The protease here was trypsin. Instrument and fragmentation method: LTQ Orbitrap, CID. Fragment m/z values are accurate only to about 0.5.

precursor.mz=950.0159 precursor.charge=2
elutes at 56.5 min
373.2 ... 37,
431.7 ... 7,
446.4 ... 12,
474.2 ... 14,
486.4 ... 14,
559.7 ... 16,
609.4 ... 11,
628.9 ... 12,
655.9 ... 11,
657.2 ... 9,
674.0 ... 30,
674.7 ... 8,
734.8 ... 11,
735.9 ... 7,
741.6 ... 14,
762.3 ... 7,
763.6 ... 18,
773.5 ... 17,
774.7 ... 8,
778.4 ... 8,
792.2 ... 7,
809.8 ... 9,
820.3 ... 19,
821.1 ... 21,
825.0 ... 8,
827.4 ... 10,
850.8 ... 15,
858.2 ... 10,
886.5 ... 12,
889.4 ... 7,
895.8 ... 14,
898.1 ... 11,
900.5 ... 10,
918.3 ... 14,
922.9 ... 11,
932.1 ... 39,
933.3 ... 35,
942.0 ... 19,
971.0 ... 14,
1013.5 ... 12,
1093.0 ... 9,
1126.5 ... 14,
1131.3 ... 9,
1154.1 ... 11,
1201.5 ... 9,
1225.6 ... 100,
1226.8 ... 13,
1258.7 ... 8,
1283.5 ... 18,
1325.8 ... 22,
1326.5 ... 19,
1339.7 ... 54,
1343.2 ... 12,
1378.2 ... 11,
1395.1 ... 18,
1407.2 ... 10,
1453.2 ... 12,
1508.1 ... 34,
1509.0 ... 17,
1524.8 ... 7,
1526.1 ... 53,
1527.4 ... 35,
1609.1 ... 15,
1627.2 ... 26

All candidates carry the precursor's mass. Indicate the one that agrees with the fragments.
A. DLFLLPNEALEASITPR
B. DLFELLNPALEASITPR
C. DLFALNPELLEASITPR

It is C, DLFALNPELLEASITPR.

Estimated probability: 0.99
Fragment annotation: {"y3": 373.2, "y4": 486.4, "b6-17": 657.2, "b6": 674.0, "y14^2+": 762.3, "y7": 773.5, "y8": 886.5, "b8": 900.5, "b9": 1013.5, "b10": 1126.5, "y11": 1225.6, "y11 iso1": 1226.8, "b12": 1326.5, "y12": 1339.7}